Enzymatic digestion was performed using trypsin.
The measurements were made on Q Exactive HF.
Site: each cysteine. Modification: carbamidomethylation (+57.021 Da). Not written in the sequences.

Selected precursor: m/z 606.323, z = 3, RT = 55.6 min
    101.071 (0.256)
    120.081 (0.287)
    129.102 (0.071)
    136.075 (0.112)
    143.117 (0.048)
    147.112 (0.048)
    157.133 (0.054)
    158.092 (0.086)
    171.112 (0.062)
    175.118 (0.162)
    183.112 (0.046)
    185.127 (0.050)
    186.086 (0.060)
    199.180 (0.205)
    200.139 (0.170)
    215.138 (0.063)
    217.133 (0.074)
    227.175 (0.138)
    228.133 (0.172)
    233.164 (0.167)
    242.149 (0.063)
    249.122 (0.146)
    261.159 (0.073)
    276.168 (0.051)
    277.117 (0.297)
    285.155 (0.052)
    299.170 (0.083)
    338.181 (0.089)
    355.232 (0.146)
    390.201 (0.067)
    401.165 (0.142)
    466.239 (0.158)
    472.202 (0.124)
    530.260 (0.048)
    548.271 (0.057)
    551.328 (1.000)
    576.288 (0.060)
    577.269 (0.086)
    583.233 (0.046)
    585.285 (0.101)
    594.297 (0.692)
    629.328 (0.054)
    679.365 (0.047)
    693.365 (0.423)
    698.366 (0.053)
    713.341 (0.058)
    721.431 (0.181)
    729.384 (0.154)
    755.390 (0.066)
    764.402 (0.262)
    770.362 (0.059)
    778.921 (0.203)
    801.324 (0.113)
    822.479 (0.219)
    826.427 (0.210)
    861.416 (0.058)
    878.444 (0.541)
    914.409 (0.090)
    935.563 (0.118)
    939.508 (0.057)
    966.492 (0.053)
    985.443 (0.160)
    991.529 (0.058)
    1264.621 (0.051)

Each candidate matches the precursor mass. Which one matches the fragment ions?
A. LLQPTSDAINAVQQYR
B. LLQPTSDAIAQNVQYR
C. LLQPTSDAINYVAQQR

A = LLQPTSDAINAVQQYR.

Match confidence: 99%
Annotation: 175.118 y1, 338.181 y2, 466.239 y3, 594.297 y4, 693.365 y5, 764.402 y6, 878.444 y7, 991.529 y8, 1264.621 y11, 227.175 b2, 355.232 b3, 755.390 b7, 826.427 b8, 939.508 b9, 158.092 y1-17, 576.288 y4-18, 577.269 y4-17, 861.416 y7-17, 199.180 a2, 285.155 NAV internal, 401.165 PTSD internal, 472.202 PTSDA internal, 585.285 PTSDAI internal, 101.071 imm Q, 136.075 imm Y
Probable co-eluting peptide: NLALFCDTMK (2+), giving 147.112 y1, 228.133 b2, 299.170 b3, 801.324 y6, 914.409 y7, 985.443 y8